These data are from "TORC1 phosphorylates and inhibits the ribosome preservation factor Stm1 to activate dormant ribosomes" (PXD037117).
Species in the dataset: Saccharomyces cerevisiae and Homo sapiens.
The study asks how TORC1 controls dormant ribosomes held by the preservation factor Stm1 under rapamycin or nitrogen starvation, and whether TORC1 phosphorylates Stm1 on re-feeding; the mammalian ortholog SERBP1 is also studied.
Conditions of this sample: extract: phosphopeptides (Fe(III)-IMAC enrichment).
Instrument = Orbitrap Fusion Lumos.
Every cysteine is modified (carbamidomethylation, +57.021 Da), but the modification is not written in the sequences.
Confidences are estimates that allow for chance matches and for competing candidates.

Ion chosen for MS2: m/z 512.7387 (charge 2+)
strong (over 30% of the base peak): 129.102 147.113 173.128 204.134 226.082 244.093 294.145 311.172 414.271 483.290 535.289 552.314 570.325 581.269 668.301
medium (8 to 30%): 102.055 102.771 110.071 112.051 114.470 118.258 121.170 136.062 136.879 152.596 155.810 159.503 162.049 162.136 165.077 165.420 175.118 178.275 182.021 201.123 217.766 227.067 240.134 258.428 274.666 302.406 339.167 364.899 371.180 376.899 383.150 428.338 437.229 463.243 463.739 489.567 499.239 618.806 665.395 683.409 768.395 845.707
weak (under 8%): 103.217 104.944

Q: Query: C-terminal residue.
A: K, that is, lysine.

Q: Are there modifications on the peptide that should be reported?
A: Yes. Modification(s): phosphorylation on S5.

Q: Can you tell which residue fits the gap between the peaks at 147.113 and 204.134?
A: With a residue mass of 57.021, glycine (G) matches the gap of 57.021.

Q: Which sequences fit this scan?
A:
1. ENISS(+79.97)PLGK | confident

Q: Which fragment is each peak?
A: [(570.325, "y6-H3PO4"), (414.271, "y4"), (668.301, "y6"), (173.128, "int. IS-CO"), (204.134, "y2"), (226.082, "b2-H2O"), (244.093, "b2"), (483.290, "y5-H3PO4"), (581.269, "y5"), (147.113, "y1"), (129.102, "y1-H2O"), (102.055, "a1"), (201.123, "int. IS"), (683.409, "y7-H3PO4"), (339.167, "b3-H2O"), (227.067, "b2-NH3")]

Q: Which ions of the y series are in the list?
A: y1, y2, y4, y5 and y6.

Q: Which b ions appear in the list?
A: b2.

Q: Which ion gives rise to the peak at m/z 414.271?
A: The peak at m/z 414.271 comes from y4, that is, the last 4 residues (PLGK), charge 1+.

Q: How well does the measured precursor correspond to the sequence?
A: Against the calculated m/z of 512.7392, the error is -0.9 ppm.